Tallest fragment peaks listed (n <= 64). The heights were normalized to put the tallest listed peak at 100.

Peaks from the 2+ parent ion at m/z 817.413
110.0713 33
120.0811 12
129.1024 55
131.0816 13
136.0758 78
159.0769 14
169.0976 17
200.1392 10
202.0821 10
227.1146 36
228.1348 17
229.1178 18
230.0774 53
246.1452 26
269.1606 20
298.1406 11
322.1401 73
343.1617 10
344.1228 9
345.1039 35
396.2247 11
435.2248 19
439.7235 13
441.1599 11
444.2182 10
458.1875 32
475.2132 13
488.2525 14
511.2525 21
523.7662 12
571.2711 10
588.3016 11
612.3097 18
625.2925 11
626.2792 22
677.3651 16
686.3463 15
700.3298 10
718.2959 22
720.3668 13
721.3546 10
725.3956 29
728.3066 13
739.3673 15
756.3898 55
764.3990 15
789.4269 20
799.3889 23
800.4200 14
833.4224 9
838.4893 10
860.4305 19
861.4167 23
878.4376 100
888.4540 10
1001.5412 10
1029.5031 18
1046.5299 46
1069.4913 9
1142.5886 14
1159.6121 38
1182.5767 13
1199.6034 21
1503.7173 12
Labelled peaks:
  246.1452 y2+ +NL
  475.2132 y4+ +ND
  588.3016 y5+ +L
  756.3898 y7+ +PA
  1199.6034 y11+
  159.0769 b2+ +SA
  322.1401 b3+ +Y
  435.2248 b4+ +I
  677.3651 b6+ +KN
  764.3990 b7+ +S
  878.4376 b8+ +N
  439.7235 b8++
  488.2525 b9++ +P
  1046.5299 b10+ +A
  523.7662 b10++
  1159.6121 b11+ +L
  228.1348 y2-H2O+
  229.1178 y2-NH3+
  343.1617 y3-H2O+
  458.1875 y4-NH3+
  571.2711 y5-NH3+
  739.3673 y7-NH3+
  1182.5767 y11-NH3+
  860.4305 b8-H2O+
  861.4167 b8-NH3+
  1029.5031 b10-NH3+
  1142.5886 b11-NH3+
  131.0816 a2+
  169.0976 internal PA
  202.0821 internal NS
  230.0774 internal ND
  344.1228 internal NDN
  396.2247 internal NPAL
  444.2182 internal KNSN
  511.2525 internal PALND
  625.2925 internal PALNDN
  136.0758 imm. Y
Candidate: SAYIKNSNPALNDNL (prob. 0.99)
Molecular formula: C70H112N20O25; Calculated monoisotopic mass: 1632.8107 Da; Source protein: Chloride intracellular channel protein 1 (CLIC1, O00299); Residues: 115-129; Measured neutral mass: 1632.811 Da; Residues the ladder does not order: S1-A2, K5-N6, N12-D13, N14-L15

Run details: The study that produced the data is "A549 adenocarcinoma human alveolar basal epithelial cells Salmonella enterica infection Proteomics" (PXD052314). Species listed for the study: Escherichia coli and Homo sapiens. Recorded for this sample: strain: A549; material: cells. No protease digestion was performed before the peptides were measured. The mass spectrometer used was Orbitrap Exploris 480, with HCD as the fragmentation method.